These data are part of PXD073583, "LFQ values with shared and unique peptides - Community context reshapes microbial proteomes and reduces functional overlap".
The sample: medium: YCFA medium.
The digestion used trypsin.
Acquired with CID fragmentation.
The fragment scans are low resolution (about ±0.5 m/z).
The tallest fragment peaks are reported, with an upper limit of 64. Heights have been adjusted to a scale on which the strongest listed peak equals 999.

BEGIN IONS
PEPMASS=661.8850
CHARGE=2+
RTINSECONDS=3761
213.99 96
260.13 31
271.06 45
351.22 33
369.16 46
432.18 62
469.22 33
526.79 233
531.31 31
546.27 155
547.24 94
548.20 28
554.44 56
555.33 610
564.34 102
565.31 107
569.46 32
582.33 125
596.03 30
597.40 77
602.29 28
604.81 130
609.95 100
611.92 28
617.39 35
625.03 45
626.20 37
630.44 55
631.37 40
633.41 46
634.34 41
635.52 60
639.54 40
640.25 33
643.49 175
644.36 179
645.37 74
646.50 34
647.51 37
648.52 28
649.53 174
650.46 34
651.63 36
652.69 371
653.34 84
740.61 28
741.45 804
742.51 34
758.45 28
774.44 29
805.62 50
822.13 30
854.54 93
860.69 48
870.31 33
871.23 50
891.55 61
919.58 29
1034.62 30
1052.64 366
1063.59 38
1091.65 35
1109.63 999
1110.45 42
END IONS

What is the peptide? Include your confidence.
NVGPTIPLVGDLK
Confidence: 99%
Lower-ranked matches: nothing close

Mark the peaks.
- y2, 260.13
- y4, 432.18
- y5, 531.31
- y6, 644.36
- y7, 741.45
- y8, 854.54
- y10, 1052.64
- y10 2+, 526.79
- y11, 1109.63
- y11 2+, 555.33
- y12 2+, 604.81
- b2, 213.99
- b3, 271.06
- b5, 469.22
- b6, 582.33
- b9, 891.55
- b11, 1063.59
- y10-H2O, 1034.62
- y11-H2O, 1091.65
- y11-H2O 2+, 546.27
- b4-NH3, 351.22
- b6-H2O, 564.34
- b6-NH3, 565.31
- b8-H2O, 774.44
- precursor-H2O 2+, 652.69
- y6 13C, 645.37
- y7 13C, 742.51
- y11 13C, 1110.45

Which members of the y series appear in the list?
y2, y4, y5, y6, y7, y8, y10, y11 and y12.

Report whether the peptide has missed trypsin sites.
No.

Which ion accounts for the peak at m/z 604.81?
At m/z 604.81 the ion is y12 2+, which denotes the last 12 residues (VGPTIPLVGDLK), charge 2+.

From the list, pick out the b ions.
b2, b3, b5, b6, b9 and b11.